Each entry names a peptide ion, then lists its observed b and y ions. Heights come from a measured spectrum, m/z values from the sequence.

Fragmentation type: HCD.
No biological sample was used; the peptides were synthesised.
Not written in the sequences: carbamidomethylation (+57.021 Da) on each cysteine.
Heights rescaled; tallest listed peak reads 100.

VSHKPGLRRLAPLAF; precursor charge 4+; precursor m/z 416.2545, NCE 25
166.086 40 y1
187.108 2 b2
237.123 5 y2
324.167 1 b3
382.240 1 b10+++
405.919 2 b11+++
438.270 7 b12+++
452.262 1 b4
475.965 48 b13+++
492.637 3 y13+++
499.644 100 b14+++
516.315 1 b9++
521.647 6 y14+++
605.875 1 y11++
608.375 1 b11++
656.902 1 b12++
669.922 1 y12++
713.444 8 b13++

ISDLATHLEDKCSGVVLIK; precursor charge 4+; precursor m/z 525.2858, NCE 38
147.113 100 y1
201.123 95 b2
260.197 58 y2
316.150 48 b3
373.281 37 y3
438.255 4 y8++
472.349 27 y4
499.941 3 y13+++
502.302 8 y9++
533.624 2 y14+++
559.816 2 y10++
571.418 3 y5
624.337 7 y11++
628.439 20 y6
651.343 9 b18+++
680.879 14 y12++
715.471 37 y7
738.378 14 b7
749.408 22 y13++
799.932 14 y14++
835.451 14 y15++
875.502 25 y8
891.993 6 y16++
1118.624 6 y10
1247.666 12 y11
1360.750 6 y12

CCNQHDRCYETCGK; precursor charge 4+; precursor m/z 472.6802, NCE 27
147.113 12 y1
204.134 15 y2
321.069 10 b2
350.618 5 b5++
364.165 23 y3
435.112 5 b3
442.517 15 y10+++
465.213 44 y4
475.169 17 b10+++
523.217 54 y12+++
537.229 19 y8++
563.170 9 b4
566.198 5 b8++
576.561 100 y13+++
594.255 13 y5
594.742 61 y9++
647.729 4 b9++
663.272 48 y10++
712.250 17 b10++
727.301 5 y11++

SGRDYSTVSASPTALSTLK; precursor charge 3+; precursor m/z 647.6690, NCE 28
147.113 3 y1
260.197 1 y2
361.245 2 y3
384.170 3 b7++
415.753 44 y8++
416.189 3 b4
433.704 4 b8++
448.277 7 y4
459.269 15 y9++
477.220 12 b9++
512.738 4 b10++
556.254 7 b11++
561.361 7 y5
579.252 4 b5
632.398 10 y6
666.284 5 b6
733.445 11 y7
767.332 37 b7
830.498 100 y8
866.400 30 b8
917.530 37 y9
953.432 11 b9
988.567 16 y10
1024.469 12 b10
1075.599 26 y11
1111.501 15 b11
1174.668 1 y12

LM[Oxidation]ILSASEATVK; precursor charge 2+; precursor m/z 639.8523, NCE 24
147.113 13 y1
246.181 4 y2
261.127 100 b2
347.229 5 y3
374.211 72 b3
487.295 23 b4
574.327 6 b5
583.310 18 y11++
634.341 29 y6
705.378 21 y7
792.410 78 y8
905.494 64 y9
1018.578 94 y10